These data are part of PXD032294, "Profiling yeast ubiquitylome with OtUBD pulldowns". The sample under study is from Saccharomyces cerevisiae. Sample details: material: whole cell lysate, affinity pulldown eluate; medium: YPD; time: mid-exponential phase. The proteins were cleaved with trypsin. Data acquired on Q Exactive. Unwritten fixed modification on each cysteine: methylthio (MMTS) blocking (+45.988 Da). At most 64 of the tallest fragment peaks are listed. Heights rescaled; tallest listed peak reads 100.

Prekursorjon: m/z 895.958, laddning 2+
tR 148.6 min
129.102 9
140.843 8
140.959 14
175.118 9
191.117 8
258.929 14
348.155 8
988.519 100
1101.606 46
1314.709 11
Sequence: AFEENVLPFVELNNR
Match confidence: strong, 90%
Chemical formula: C81H123N21O25 | Share of listed intensity explained: 80% | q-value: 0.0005 | Protein match: THO complex subunit 2 (THO2, P53552)
Assigned peaks:
  175.118 y(1)
  191.117 a(2)
  348.155 b(3)
  988.519 y(8)
  1101.606 y(9)
  1314.709 y(11)